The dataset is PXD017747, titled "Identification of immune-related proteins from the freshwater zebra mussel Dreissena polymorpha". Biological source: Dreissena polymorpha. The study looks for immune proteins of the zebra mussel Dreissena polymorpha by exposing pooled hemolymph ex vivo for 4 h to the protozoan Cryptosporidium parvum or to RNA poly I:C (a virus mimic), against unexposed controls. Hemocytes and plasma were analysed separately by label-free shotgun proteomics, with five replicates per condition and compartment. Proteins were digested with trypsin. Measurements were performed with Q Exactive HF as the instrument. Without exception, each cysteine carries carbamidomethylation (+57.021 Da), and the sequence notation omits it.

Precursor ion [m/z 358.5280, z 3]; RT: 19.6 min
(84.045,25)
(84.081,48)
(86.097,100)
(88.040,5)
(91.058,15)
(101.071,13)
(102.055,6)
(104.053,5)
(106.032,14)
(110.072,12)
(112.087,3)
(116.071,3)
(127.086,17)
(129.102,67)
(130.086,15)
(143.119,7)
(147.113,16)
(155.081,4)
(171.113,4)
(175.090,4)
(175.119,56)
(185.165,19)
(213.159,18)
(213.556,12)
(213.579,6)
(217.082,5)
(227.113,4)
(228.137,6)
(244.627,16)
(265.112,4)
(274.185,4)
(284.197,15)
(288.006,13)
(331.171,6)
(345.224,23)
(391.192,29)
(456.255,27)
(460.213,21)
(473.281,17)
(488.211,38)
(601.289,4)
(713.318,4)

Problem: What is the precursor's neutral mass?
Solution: The value is 1072.562 Da, the product of (m/z − 1.00728) and 3.

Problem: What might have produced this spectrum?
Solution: SRDEIQAVR
ID confidence: 99%
Not ruled out: n/a

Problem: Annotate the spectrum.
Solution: 175.119 = y1 +R | 274.185 = y2 +V | 345.224 = y3 +A | 473.281 = y4 +Q | 488.211 = b4 | 601.289 = b5 +I | 456.255 = y4-NH3 | 227.113 = b2-NH3 | 331.171 = a3 | 460.213 = a4 | 84.045 = imm E-H2O | 86.097 = imm L/I | 88.040 = imm D | 101.071 = imm Q | 102.055 = imm E | 112.087 = imm R-NH3